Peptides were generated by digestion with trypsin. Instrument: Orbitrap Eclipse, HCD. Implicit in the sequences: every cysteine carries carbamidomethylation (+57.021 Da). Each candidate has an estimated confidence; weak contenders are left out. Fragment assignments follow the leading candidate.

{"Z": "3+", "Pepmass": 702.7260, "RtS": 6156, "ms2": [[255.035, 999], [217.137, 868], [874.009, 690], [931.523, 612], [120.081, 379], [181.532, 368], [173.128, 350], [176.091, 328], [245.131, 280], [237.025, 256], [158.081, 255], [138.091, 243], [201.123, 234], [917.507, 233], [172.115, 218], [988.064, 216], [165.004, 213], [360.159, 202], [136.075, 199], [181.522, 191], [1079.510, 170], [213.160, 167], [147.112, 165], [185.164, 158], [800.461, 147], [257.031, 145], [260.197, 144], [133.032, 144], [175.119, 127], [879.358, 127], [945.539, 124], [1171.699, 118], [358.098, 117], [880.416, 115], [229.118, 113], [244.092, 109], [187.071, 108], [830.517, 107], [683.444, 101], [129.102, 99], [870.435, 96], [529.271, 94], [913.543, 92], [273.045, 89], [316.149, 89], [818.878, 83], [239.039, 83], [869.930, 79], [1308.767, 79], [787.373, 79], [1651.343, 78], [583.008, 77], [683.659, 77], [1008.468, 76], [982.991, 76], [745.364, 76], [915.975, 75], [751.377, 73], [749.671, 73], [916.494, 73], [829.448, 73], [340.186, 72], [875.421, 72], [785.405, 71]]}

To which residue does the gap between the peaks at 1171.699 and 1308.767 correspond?
The match is histidine (H): gap 137.068, residue mass 137.059.

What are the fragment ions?
| m/z | ion |
|---|---|
| 120.081 | imm F |
| 129.102 | y1-H2O |
| 147.112 | y1 |
| 217.137 | a2 |
| 245.131 | b2 |
| 260.197 | y2 |
| 340.186 | internal PLE |
| 360.159 | b3 |
| 583.008 | y15^3+ |
| 683.444 | y6 |
| 830.517 | y7 |
| 874.009 | y15^2+ |
| 931.523 | y16^2+ |
| 945.539 | y8 |
| 988.064 | y17^2+ |
| 1171.699 | y10 |
| 1308.767 | y11 |

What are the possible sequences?
MLDPLEVHLLDFPNIVIK (99%)